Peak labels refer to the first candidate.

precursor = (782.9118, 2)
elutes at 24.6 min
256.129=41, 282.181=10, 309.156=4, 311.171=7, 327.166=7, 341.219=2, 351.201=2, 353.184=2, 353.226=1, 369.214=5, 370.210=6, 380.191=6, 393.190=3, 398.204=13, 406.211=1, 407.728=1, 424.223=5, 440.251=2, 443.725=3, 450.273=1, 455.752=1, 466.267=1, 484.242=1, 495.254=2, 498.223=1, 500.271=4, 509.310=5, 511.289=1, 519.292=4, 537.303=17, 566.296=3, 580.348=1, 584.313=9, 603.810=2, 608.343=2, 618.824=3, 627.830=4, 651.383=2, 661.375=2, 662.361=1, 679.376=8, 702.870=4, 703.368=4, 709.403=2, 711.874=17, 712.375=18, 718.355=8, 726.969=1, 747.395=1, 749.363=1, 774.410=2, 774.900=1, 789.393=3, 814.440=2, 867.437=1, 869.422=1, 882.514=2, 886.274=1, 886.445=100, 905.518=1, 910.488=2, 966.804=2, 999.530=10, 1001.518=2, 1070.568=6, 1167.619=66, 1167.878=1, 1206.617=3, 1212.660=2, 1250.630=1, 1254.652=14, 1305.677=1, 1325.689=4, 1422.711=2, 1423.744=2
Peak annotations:
393.190	y_3 +SMR
718.355	y_6 +PVE
789.393	y_7 +A
886.445	y_8 +P
443.725	y_8 2+
999.530	y_9 +L
500.271	y_9 2+
1070.568	y_10 +A
1167.619	y_11 +P
584.313	y_11 2+
1254.652	y_12 +S
627.830	y_12 2+
1325.689	y_13 +A
711.874	y_14 2+ +P
747.395	y_15 2+ +A
311.171	b_4
398.204	b_5 +S
495.254	b_6 +P
566.296	b_7 +A
679.376	b_8 +L
869.422	y_8-NH3
618.824	y_12-H2O 2+
702.870	y_14-H2O 2+
380.191	b_5-H2O
370.210	a_5
651.383	a_8
256.129	PAS internal
282.181	PAL internal
327.166	APAS internal
353.184	PASP internal
369.214	SPAL internal
450.273	PALPA internal
537.303	PASPAL internal
703.368	y_14-H2O 2+ isotope
712.375	y_14 2+ isotope
Top hit: AAPASPALPAPVESMR
Probability correct: 99%
Mods: none
Chemical formula: C68H113N19O21S
Precursor error: +0.7 ppm
Matched intensity: 85%
Backbone bonds with an ion: 11 of 15
From protein: Uncharacterized protein (MXAN_5162, Q1D208)
Protein positions: 142-157
Taxon: Myxococcus xanthus
Precursor neutral mass: 1563.809 Da
Order not shown by the fragments: P11-E13, S14-R16

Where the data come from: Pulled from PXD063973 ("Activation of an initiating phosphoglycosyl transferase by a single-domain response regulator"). This one is from Myxococcus xanthus DK 1622. Conditions of this sample: strain: DK1622 background; material: cells. Digestion: trypsin. Data were collected with HCD fragmentation on Orbitrap Exploris 480.